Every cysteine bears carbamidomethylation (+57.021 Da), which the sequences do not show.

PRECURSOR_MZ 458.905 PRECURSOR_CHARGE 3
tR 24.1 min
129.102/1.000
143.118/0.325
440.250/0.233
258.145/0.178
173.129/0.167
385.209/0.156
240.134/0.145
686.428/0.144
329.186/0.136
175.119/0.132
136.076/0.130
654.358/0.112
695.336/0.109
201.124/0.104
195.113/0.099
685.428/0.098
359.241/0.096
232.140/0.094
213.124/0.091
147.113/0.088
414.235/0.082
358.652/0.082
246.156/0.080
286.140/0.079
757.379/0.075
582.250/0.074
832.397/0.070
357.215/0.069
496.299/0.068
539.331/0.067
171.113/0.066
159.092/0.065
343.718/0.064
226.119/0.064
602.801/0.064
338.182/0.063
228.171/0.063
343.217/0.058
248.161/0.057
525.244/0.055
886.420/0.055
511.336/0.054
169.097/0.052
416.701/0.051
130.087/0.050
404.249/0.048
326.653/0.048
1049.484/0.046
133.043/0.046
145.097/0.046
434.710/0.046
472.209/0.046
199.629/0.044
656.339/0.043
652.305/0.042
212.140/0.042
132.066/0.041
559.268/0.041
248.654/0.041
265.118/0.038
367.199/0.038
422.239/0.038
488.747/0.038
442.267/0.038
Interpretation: unidentified

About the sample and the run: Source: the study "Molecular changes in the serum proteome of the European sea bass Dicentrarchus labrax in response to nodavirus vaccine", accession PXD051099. Sample species: Dicentrarchus labrax. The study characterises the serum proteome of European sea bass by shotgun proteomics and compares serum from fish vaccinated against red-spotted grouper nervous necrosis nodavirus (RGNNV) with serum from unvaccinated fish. Sample conditions: material: blood serum. Peptides were generated by digestion with trypsin. Spectrometer: Orbitrap Exploris 480.